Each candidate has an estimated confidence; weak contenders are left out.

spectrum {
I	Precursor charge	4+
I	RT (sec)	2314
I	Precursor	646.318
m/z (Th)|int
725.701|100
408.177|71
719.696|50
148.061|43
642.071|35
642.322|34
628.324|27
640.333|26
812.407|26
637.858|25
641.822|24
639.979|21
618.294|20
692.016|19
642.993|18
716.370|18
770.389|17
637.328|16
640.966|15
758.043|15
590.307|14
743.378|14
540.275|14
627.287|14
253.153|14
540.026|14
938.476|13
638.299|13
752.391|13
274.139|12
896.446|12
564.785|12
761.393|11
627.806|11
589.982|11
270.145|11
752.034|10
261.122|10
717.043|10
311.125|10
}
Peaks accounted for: 148.061 is y1; 311.125 is y2; 408.177 is y3; 642.993 is b17(3+); 692.016 is b18(3+); 725.701 is b19(3+); 758.043 is b20(3+); 812.407 is b21(3+); 590.307 is y10-NH3(2+); 641.822 is p-H2O(4+); 642.071 is p-NH3(4+); 261.122 is internal-PY; 642.322 is p-NH3(4+) iso1
First choice: YHTVGPHSC[Carbamidomethyl]HIPKDLALFTPYE - high
PTMs: carbamidomethylation on C9
Molecular formula: C119H172N30O33S
Monoisotopic mass: 2581.2424 Da
Explained intensity: 49%
Stretches of unproven order: Y1-L17

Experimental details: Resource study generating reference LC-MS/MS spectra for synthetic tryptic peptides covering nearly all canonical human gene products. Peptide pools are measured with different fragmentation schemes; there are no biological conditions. Conditions of this sample: run type: standard. Peptides were fragmented with HCD. Material: synthetic peptides.